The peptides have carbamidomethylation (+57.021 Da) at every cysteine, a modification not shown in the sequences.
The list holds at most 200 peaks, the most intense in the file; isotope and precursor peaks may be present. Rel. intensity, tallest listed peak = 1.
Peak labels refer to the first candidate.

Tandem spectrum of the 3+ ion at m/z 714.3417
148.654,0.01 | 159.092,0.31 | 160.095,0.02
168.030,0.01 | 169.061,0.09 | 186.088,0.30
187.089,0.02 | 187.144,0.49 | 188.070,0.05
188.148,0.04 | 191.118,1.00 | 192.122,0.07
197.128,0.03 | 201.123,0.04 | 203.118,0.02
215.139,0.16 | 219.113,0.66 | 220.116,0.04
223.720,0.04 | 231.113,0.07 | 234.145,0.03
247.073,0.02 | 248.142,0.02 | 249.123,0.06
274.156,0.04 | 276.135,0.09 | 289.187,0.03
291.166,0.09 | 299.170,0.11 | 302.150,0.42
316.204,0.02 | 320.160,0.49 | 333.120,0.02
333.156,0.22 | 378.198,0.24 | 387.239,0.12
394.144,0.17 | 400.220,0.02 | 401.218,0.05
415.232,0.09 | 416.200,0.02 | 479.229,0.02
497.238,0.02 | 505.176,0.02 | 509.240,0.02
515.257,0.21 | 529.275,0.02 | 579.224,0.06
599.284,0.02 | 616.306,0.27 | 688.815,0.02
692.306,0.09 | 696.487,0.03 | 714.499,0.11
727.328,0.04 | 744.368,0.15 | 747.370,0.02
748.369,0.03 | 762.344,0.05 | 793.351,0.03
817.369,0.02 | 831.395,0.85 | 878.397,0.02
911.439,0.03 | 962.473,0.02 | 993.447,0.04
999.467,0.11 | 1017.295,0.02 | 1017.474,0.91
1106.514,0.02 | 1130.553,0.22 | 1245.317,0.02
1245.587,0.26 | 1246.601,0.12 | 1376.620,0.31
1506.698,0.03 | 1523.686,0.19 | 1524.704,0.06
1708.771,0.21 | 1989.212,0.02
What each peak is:
234.145  y2 +SK
291.166  y3 +G
378.198  y4 +S
515.257  y5 +H
616.306  y6 +T
744.368  y7 +Q
831.395  y8 +S
416.200  y8²⁺
1017.474  y9 +W
509.240  y9²⁺
1130.553  y10 +I
1245.587  y11 +D
1376.620  y12 +M
688.815  y12²⁺
1523.686  y13 +F
762.344  y13²⁺
1708.771  y15 +GQ
911.439  y16²⁺ +L
219.113  b2 +AF
320.160  b3 +T
599.284  y6-NH3
999.467  y9-H2O
817.369  y14-H2O²⁺
302.150  b3-H2O
415.232  b4-H2O
748.369  b7-NH3
993.447  b9-H2O
191.118  a2
186.088  int. GQ
187.144  int. TL-CO
197.128  int. TL-H2O
215.139  int. TL
231.113  int. FT-H2O
247.073  int. MD
249.123  int. FT
276.135  int. QF
299.170  int. LGQ
333.156  int. GQF
394.144  int. FMD
400.220  int. TLGQ
159.092  W immonium
160.095  W immonium+i
187.089  int. GQ+i
188.148  int. TL-CO+i
192.122  a2+i
220.116  b2+i
1246.601  y11+i
Peptide: AFTLGQFMDIWSQTHSGSK (confidence 99%)
Mods: none; Formula: C96H141N25O29S; Monoisotopic mass: 2140.0048 Da; Mass error: -0.7 ppm; Cleavages seen: 15 of 18; Residues whose order the peaks leave open: A1-F2, G5-Q6, S18-K19

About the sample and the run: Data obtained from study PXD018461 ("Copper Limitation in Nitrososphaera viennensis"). Sample source (organism): Nitrososphaera viennensis EN76. Proteins were proteolysed with trypsin. The measurements were made on Q Exactive Plus. Fragments with a clear isotope pattern were recalculated as singly charged ions.